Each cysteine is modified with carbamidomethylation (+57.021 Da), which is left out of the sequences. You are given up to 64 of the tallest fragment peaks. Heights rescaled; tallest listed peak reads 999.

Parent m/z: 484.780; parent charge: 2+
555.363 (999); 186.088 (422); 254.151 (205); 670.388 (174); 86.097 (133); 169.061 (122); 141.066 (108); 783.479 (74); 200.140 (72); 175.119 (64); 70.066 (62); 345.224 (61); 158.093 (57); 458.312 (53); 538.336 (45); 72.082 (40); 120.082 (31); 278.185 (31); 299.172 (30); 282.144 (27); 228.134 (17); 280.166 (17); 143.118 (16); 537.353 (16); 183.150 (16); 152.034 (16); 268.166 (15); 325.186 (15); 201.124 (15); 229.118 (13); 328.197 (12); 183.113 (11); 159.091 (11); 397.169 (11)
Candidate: ANIDPLGIR, near certain, 99%
Mods: none
Chemical formula: C42H73N13O13
Monoisotopic mass: 967.5451 Da
Matched intensity: 83%
Backbone bonds with an ion: 6 of 8
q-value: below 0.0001
Observed mass: 967.545 Da
Residues whose order the peaks leave open: A1-N2, G7-I8
Explained peaks:
555.363 (999) (y_5); 186.088 (422) (b_2); 254.151 (205) (?); 670.388 (174) (y_6); 86.097 (133) (imm L/I); 169.061 (122) (b_2-NH3); 141.066 (108) (?); 783.479 (74) (y_7); 200.140 (72) (NI-CO internal); 175.119 (64) (y_1); 70.066 (62) (imm P); 345.224 (61) (y_3); 158.093 (57) (a_2); 458.312 (53) (y_4); 538.336 (45) (y_5-NH3); 72.082 (40) (?); 120.082 (31) (?); 278.185 (31) (y_5²⁺); 299.172 (30) (b_3); 282.144 (27) (b_3-NH3); 228.134 (17) (NI internal); 280.166 (17) (?); 143.118 (16) (?); 537.353 (16) (?); 183.150 (16) (?); 152.034 (16) (?); 268.166 (15) (PLG internal); 325.186 (15) (?); 201.124 (15) (ID-CO internal); 229.118 (13) (ID internal); 328.197 (12) (y_3-NH3); 183.113 (11) (?); 159.091 (11) (?); 397.169 (11) (b_4-NH3)

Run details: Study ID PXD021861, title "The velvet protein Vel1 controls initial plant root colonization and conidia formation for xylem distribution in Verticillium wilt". Species sampled: Verticillium dahliae JR2. The sample: strain: JR2; material: mycelium; medium: potato dextrose medium; time: 72 h growth; extract: GFP-Trap affinity pull-down. Digestion enzyme: trypsin. The experiment used Q Exactive HF as its mass spectrometer. Where isotope peaks gave a fragment's charge, it was converted to its singly charged m/z.